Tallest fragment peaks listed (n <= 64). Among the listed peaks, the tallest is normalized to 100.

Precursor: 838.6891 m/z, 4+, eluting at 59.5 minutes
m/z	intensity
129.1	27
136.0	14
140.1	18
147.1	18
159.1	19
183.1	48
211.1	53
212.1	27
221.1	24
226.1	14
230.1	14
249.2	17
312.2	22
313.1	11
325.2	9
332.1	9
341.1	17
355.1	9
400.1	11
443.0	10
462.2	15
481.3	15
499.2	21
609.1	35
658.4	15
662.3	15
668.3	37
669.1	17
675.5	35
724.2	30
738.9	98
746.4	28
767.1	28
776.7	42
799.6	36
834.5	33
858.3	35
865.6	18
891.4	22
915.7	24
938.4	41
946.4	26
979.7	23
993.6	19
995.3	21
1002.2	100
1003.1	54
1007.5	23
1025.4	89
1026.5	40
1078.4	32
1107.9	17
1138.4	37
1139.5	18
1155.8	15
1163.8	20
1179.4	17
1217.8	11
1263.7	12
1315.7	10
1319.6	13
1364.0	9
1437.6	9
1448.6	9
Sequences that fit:
1. GTLQVPKPFSGPVRLHSSNPNLSTLDFGEEK | very likely, 90%
Molecular formula: C149H235N41O47
Theoretical neutral mass: 3350.7259 Da
Precursor error: +0.4 ppm
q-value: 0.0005
Residues whose order the peaks leave open: G1-T2, L3-Q4, P6-H16, S17-N19, P20-N21, T24-L25, G28-E30
Marked peaks:
  147.1 y1
  159.1 b2
  400.1 b4
  462.2 y4
  481.3 b5-H2O
  499.2 b5
  609.1 y5
  668.3 b19^3
  675.5 y12^2
  724.2 y6
  738.9 b21^3
  776.7 b22^3
  858.3 b16^2
  938.4 y8
  1002.2 b19^2
  1007.5 y9-H2O
  1025.4 y9
  1026.5 y9 iso1
  1107.9 b21^2
  1138.4 y10
  1139.5 y10 iso1

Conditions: Species: Mus musculus. Conditions of this sample: strain: Swiss; material: brain synaptic membrane fraction; time: postnatal day 15; extract: co-immunoprecipitation, on-bead tryptic digest. Proteolysis: trypsin. Spectra from Orbitrap Fusion, fragmentation method HCD. Fragment tolerance: 0.5 m/z.